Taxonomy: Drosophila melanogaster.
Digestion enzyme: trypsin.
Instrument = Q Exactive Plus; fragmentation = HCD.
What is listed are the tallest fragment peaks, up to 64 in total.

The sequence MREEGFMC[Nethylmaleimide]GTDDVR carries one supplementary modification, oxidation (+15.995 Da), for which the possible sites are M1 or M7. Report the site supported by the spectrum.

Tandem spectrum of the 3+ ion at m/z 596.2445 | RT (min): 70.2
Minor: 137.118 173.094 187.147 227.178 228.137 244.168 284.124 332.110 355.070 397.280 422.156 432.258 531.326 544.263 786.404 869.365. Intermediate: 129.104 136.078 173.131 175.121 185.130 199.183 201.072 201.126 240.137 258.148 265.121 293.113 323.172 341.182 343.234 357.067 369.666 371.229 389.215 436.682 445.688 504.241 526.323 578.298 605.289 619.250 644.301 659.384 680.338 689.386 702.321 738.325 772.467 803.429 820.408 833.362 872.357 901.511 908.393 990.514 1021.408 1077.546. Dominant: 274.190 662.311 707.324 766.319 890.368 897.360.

The peptide is M[Oxidation]REEGFMC[Nethylmaleimide]GTDDVR, with the modification on M1. M1 fits b_5 at 619.250, b_6 at 766.319 and y_8 at 1021.408; the alternative, M7, fails to.

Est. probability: 99%
Interpreted peaks: y_1 +R at 175.121 | y_2 +V at 274.190 | y_3 +D at 389.215 | y_4 +D at 504.241 | y_5 +T at 605.289 | y_6 +G at 662.311 | y_7 +C[Nethylmaleimide] at 890.368 | y_7^2 at 445.688 | y_8 +M at 1021.408 | b_5 at 619.250 | b_6 +F at 766.319 | b_7 +M at 897.360 | y_6-H2O at 644.301 | y_7-H2O at 872.357 | y_7-H2O^2 at 436.682 | b_6-CH4SO at 702.321 | b_7-CH4SO at 833.362 | a_6 at 738.325 | a_7 at 869.365 | int TDD at 332.110